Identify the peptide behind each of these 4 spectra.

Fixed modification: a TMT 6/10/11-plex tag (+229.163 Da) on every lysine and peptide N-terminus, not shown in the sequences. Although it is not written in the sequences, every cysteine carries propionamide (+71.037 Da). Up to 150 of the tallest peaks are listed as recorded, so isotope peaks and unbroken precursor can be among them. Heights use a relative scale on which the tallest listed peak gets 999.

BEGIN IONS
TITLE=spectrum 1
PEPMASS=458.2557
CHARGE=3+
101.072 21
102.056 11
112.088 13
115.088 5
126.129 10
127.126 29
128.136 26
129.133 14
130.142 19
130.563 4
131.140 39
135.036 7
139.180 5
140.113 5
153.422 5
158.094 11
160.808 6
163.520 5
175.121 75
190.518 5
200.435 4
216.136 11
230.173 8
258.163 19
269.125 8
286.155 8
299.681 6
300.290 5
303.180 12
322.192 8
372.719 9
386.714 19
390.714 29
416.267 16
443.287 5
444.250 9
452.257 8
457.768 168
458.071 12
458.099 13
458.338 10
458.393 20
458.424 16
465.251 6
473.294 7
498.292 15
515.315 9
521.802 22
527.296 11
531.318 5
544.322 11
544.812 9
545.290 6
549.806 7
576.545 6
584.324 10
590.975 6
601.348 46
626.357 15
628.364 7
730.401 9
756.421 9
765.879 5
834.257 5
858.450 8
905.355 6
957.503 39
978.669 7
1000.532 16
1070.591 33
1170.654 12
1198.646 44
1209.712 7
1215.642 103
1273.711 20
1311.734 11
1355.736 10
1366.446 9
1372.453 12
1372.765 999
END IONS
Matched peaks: 175.12 (y1); 303.18 (y2); 416.27 (y3); 544.32 (y4); 601.35 (y5); 858.45 (y7); 515.32 (b2); 258.16 (b2^2+); 322.19 (b3^2+); 386.71 (b4^2+); 957.50 (b6); 1070.59 (b7); 1198.65 (b8); 158.09 (y1-NH3); 286.16 (y2-NH3); 527.30 (y4-NH3); 584.32 (y5-NH3); 498.29 (b2-NH3); 626.36 (b3-NH3); 1170.65 (a8); 452.26 (prec-H2O^3+); 1372.77 (prec); 101.07 (immonium Q); 102.06 (immonium E); 112.09 (immonium R-NH3); 230.17 (cleaved tag); 126.13 (tag reporter); 127.13 (tag reporter); 128.14 (tag reporter); 129.13 (tag reporter); 130.14 (tag reporter); 131.14 (tag reporter)
Assignment: ERQEGQLQR - 99%
Precursor neutral mass: 1371.745 Da | Residues whose order the peaks leave open: E1-R2

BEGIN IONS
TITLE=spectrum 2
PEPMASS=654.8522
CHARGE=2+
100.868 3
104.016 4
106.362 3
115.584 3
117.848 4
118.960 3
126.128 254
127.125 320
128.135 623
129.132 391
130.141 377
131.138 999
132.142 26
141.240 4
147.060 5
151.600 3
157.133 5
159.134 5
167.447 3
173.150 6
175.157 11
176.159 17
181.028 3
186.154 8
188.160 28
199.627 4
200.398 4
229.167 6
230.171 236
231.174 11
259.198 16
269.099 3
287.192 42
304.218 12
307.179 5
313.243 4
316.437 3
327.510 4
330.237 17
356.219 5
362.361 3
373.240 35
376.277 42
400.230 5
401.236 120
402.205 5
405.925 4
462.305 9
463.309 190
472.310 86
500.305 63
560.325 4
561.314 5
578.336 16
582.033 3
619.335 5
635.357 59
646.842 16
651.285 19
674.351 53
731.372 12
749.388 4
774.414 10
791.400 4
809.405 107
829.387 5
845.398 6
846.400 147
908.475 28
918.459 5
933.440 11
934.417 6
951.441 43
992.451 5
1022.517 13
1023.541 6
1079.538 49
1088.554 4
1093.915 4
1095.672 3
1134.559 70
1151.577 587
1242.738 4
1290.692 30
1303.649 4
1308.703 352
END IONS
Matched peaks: 376.28 (y1); 463.31 (y2); 578.34 (y3); 635.36 (y4); 809.41 (y5); 908.48 (y6); 1022.52 (y7); 287.19 (b1); 401.24 (b2); 500.31 (b3); 674.35 (b4); 731.37 (b5); 846.40 (b6); 933.44 (b7); 560.33 (y3-H2O); 561.31 (y3-NH3); 791.40 (y5-H2O); 259.20 (a1); 373.24 (a2); 472.31 (a3); 1308.70 (prec); 230.17 (cleaved tag); 126.13 (tag reporter); 127.13 (tag reporter); 128.14 (tag reporter); 129.13 (tag reporter); 130.14 (tag reporter); 131.14 (tag reporter); 132.14 (tag reporter M+1); 231.17 (cleaved tag M+1)
Assignment: GNVCGDSK - 99%
Precursor neutral mass: 1307.690 Da | Residues whose order the peaks leave open: none

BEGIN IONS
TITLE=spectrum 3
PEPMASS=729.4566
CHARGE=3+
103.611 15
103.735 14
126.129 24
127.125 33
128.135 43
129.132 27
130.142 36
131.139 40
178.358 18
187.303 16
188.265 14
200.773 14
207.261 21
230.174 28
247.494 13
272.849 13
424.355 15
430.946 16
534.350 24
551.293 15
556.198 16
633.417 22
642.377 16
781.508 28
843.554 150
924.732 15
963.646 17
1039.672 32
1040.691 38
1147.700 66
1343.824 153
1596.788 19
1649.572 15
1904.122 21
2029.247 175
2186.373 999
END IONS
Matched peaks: 534.35 (y3); 633.42 (y4); 843.55 (y6); 1039.67 (y8); 1147.70 (b6); 1343.82 (b8); 2186.37 (prec); 230.17 (cleaved tag); 126.13 (tag reporter); 127.13 (tag reporter); 128.14 (tag reporter); 129.13 (tag reporter); 130.14 (tag reporter); 131.14 (tag reporter)
Assignment: SVSCLKPVPIVGTK - 90%
Precursor neutral mass: 2185.348 Da | Residues whose order the peaks leave open: S1-K6, P7-V8, P9-I10, G12-K14

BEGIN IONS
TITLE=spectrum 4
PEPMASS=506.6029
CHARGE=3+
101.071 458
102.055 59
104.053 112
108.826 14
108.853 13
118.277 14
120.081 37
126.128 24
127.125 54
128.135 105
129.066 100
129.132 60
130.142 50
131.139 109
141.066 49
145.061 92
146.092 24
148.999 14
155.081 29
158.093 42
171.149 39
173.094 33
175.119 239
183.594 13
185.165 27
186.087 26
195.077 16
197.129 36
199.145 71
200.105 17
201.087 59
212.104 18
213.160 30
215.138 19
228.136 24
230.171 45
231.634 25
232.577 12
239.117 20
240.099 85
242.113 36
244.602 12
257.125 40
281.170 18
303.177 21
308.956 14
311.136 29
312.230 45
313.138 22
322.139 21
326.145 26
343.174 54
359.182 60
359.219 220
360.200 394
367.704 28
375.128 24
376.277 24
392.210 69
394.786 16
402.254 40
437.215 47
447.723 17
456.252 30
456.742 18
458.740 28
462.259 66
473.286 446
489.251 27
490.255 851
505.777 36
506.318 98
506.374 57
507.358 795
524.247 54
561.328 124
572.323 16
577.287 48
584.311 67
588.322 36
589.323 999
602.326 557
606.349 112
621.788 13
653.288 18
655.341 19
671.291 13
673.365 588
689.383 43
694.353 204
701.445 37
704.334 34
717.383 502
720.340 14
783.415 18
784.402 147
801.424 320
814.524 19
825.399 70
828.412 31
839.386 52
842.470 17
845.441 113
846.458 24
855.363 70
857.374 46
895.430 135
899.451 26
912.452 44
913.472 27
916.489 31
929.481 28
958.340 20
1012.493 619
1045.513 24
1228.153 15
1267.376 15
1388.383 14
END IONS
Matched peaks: 175.12 (y1); 303.18 (y2); 360.20 (y3); 473.29 (y4); 602.33 (y5); 673.37 (y6); 801.42 (y7); 929.48 (y8); 490.26 (b2); 589.32 (b3); 717.38 (b4); 845.44 (b5); 1045.51 (b7); 158.09 (y1-NH3); 343.17 (y3-NH3); 584.31 (y5-H2O); 783.42 (y7-H2O); 784.40 (y7-NH3); 392.21 (y7-H2O^2+); 912.45 (y8-NH3); 828.41 (b5-NH3); 899.45 (b6-NH3); 462.26 (a2); 561.33 (a3); 689.38 (a4); 173.09 (internal AE-CO); 186.09 (internal GQ); 200.11 (internal QA); 201.09 (internal AE); 228.14 (internal VQ); 257.13 (internal QQ); 101.07 (immonium Q); 102.06 (immonium E); 104.05 (immonium M); 230.17 (cleaved tag); 126.13 (tag reporter); 127.13 (tag reporter); 128.14 (tag reporter); 129.13 (tag reporter); 130.14 (tag reporter); 131.14 (tag reporter)
Assignment: EMVQQAELGQR - 99%
Precursor neutral mass: 1516.787 Da | Residues whose order the peaks leave open: E1-M2

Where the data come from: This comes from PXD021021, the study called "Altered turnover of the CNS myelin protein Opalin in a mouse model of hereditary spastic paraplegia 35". Species of origin: Mus musculus. The proteins were cleaved with trypsin. Spectrometer: LTQ Orbitrap Velos. Fragment m/z values are singly charged equivalents where a charge could be assigned, and as recorded otherwise.